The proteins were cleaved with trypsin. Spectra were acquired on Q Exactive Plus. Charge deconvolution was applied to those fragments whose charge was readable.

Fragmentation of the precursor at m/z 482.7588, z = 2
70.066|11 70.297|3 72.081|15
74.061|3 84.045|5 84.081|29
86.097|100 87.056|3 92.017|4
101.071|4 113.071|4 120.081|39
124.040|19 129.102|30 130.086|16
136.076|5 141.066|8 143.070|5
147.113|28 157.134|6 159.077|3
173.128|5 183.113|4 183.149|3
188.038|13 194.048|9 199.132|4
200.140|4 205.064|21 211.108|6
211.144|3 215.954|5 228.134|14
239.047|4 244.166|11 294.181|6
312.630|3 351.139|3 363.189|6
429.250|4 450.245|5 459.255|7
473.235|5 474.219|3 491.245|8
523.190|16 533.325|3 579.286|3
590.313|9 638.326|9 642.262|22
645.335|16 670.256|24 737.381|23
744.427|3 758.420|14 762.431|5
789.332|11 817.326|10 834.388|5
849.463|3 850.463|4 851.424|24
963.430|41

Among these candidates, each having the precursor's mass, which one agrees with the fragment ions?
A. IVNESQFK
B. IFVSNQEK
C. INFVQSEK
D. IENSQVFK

Selected: C, INFVQSEK. Matching b and y ions: 4 for A, 2 for B, 7 for C and 3 for D.

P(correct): 0.99
Ions assigned:
* 72.08 = imm V
* 84.05 = imm E-H2O
* 84.08 = imm K-NH3
* 86.10 = imm L/I
* 87.06 = imm N
* 101.07 = imm Q
* 120.08 = imm F
* 129.10 = y1-H2O
* 130.09 = y1-NH3
* 147.11 = y1
* 200.14 = a2
* 211.11 = b2-NH3
* 228.13 = b2
* 363.19 = y3
* 473.24 = y4-H2O
* 474.22 = y4-NH3
* 491.25 = y4
* 590.31 = y5
* 737.38 = y6
* 851.42 = y7